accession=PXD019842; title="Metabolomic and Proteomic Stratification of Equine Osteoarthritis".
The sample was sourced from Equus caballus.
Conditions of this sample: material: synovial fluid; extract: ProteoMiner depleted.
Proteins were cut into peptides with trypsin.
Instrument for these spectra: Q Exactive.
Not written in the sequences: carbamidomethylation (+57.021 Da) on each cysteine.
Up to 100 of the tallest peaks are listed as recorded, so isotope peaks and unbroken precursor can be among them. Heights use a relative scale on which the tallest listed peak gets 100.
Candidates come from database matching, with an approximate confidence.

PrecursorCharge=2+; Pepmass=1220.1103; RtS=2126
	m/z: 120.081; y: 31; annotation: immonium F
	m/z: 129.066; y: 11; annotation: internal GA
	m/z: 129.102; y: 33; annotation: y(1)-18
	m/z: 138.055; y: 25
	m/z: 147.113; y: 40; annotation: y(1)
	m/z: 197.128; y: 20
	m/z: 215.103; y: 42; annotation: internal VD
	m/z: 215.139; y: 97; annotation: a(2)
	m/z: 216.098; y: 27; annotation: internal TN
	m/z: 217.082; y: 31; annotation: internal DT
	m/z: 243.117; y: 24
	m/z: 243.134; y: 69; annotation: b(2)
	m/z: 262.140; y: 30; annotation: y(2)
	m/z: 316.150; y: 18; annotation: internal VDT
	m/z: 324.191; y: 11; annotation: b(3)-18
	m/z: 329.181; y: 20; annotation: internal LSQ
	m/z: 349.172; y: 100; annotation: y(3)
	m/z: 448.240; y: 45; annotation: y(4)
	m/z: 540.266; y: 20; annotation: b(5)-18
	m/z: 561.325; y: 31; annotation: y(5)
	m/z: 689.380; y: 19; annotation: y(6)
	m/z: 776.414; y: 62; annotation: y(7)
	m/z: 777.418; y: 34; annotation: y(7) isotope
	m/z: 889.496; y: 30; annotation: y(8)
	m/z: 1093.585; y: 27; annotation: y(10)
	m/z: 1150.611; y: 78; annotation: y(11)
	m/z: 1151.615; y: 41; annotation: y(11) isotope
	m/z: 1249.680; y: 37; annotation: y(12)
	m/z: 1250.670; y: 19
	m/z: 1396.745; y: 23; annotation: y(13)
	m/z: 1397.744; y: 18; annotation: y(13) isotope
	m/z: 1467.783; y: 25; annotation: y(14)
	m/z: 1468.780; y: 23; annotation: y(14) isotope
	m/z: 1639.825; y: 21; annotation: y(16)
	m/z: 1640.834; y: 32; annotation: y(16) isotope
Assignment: EIVDTNGAGDAFVGGFLSQLVSDK - firm
Monoisotopic mass: 2438.1965 Da; Share of listed intensity explained: 93%; Cleavages seen: 15 of 23; Observed mass: 2438.206 Da